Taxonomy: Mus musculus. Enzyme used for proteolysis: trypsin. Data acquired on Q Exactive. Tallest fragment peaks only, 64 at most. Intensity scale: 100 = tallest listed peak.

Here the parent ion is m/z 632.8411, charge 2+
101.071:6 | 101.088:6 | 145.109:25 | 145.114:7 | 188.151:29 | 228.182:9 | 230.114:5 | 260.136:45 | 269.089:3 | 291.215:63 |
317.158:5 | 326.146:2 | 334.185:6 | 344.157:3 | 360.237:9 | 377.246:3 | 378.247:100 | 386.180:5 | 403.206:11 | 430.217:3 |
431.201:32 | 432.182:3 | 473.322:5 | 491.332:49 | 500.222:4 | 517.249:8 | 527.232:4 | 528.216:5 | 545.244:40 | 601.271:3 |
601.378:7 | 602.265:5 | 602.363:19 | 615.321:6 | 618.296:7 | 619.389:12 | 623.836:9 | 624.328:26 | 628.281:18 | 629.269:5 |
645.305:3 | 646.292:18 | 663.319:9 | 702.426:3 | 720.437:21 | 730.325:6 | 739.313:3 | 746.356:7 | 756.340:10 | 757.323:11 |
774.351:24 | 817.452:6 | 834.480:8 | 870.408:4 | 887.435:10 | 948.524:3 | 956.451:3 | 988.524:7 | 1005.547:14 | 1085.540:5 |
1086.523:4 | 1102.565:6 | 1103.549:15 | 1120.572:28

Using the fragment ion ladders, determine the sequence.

Since the precursor at m/z 632.8411 has charge 2+, its neutral mass is 1263.668 Da.

y ions in order from the C-terminus, measured from water plus a proton (19.018):
y1 291.215: +272.197 = K(+144.10)
y2 378.247: +87.032 = S
y3 491.332: +113.085 = L/I
y4 619.389: +128.057 = Q
y5 720.437: +101.048 = T
y6 834.480: +114.043 = N
y7 948.524: +114.044 = N
y8 1005.547: +57.023 = G
Beyond the last y ion, up to the whole peptide (MH+): 259.13 = D with the terminal +144.10

Here is the b series, read from the N-terminus and starting from a proton (1.007):
b1 260.136: +259.129 = D with the terminal +144.10
b2 317.158: +57.022 = G
b3 431.201: +114.043 = N
b4 545.244: +114.043 = N
b5 646.292: +101.048 = T
b6 774.351: +128.059 = Q
b7 887.435: +113.084 = L/I
What remains between the final b ion and the whole peptide (MH+, less water)? 359.23 = a gap consistent with K(+144.10) + S

The peptide (itraq4)-DGNNTQLSK(itraq4) is the match, with a theoretical mass of 1263.666 Da. Note that the steps do not separate L from I.

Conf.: 99%
What each peak is:
* 378.247 = y2
* 291.215 = y1
* 491.332 = y3
* 260.136 = b1
* 545.244 = b4
* 431.201 = b3
* 624.328 = prec-NH3²⁺
* 145.109 = intact tag
* 774.351 = b6
* 720.437 = y5
* 602.363 = y4-NH3
* 628.281 = b5-H2O
* 646.292 = b5
* 1005.547 = y8
* 619.389 = y4
* 757.323 = b6-NH3
* 403.206 = a3
* 887.435 = b7
* 756.340 = b6-H2O
* 360.237 = y2-H2O
* 623.836 = prec-H2O²⁺
* 517.249 = a4
* 834.480 = y6
* 601.378 = y4-H2O
* 618.296 = a5
* 746.356 = a6
* 988.524 = y8-NH3
* 817.452 = y6-NH3
* 101.071 = imm. Q
* 528.216 = b4-NH3
* 230.114 = TQ internal
* 317.158 = b2
* 473.322 = y3-H2O
* 629.269 = b5-NH3
* 527.232 = b4-H2O
* 870.408 = b7-NH3
* 702.426 = y5-H2O
* 948.524 = y7
* 956.451 = b8-H2O
* 344.157 = NTQ internal
* 326.146 = NTQ-H2O internal